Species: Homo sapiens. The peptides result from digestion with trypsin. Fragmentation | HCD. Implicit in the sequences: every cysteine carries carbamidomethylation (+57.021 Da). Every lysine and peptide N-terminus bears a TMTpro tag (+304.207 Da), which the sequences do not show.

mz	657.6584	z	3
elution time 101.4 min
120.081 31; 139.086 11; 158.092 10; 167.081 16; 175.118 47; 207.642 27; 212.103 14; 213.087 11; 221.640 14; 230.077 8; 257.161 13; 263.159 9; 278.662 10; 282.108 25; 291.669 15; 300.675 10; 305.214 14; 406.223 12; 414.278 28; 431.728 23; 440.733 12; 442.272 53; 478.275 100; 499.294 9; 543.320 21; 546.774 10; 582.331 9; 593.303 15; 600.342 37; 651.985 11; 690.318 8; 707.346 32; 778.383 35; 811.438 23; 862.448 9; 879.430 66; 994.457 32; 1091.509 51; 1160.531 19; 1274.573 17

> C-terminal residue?
Arginine, symbol R.

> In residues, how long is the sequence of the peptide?
Residues: 16.

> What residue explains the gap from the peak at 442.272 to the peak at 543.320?
Taking the difference yields 101.048, in agreement with threonine (T), residue mass 101.048.

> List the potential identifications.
{"HTGPNS[Dehydrated]PDTANDGFVR": "fairly high, 90%"}

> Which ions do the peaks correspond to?
120.08  F immonium
139.09  internal-S[Dehydrated]P-CO
158.09  y(1)-NH3
167.08  internal-S[Dehydrated]P
175.12  y(1)
212.10  internal-PN
213.09  internal-PD
221.64  b(1) 2+
230.08  internal-ND
257.16  y(2)-NH3
263.16  b(2)-H2O 2+
282.11  internal-S[Dehydrated]PD
291.67  b(3)-H2O 2+
300.68  b(3) 2+
305.21  whole tag
406.22  b(5) 2+
414.28  a(1)
431.73  b(6)-H2O 2+
440.73  b(6) 2+
442.27  b(1)
478.28  y(4)
543.32  b(2)
546.77  b(8) 2+
582.33  b(3)-H2O
593.30  y(5)
600.34  b(3)
651.99  parent-NH3 3+
690.32  y(6)-NH3
707.35  y(6)
778.38  y(7)
811.44  b(5)
862.45  b(6)-H2O
879.43  y(8)
994.46  y(9)
1091.51  y(10)
1160.53  y(11)
1274.57  y(12)

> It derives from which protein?
Heterogeneous nuclear ribonucleoprotein H (HNRNPH1, P31943), residues 99 to 114; the same sequence is also encoded elsewhere (other genes: 1).

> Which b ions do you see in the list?
b1, b2, b3, b5, b6 and b8.

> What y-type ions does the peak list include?
y1, y4, y5, y6, y7, y8, y9, y10, y11 and y12.